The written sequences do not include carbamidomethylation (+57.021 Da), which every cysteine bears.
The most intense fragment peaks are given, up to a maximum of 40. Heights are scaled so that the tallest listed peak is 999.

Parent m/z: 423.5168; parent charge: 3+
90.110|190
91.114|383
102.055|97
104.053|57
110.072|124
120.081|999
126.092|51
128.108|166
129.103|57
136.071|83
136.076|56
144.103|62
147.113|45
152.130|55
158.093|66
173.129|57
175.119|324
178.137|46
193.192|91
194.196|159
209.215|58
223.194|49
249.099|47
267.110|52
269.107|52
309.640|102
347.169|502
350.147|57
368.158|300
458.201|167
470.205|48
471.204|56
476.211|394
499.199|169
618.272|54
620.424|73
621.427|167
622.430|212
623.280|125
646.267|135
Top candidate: TEHMFFEGDR
Estimated probability: 0.99
Theoretical neutral mass: 1267.5292 Da | Matched intensity: 63% | Cleavages seen: 6 of 9 | Neutral mass: 1267.529 Da | Order not fixed by the main ion series: T1-H3, G8-D9
What each peak is: 175.12: y(1) | 347.17: y(3) | 476.21: y(4) | 623.28: y(5) | 368.16: b(3) | 499.20: b(4) | 646.27: b(5) | 158.09: y(1)-NH3 | 458.20: y(4)-H2O | 350.15: b(3)-H2O | 471.20: a(4) | 618.27: a(5) | 249.10: EH-H2O internal | 267.11: EH internal | 269.11: HM internal | 102.06: immonium E | 104.05: immonium M | 110.07: immonium H | 120.08: immonium F

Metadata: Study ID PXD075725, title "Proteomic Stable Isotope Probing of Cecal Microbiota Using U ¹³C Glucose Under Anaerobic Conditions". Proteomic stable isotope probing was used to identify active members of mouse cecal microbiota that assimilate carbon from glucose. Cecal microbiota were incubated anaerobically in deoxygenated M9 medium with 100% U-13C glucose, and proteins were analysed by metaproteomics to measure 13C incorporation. enzyme=trypsin. MS instrument: Orbitrap Fusion Lumos | fragmentation: HCD.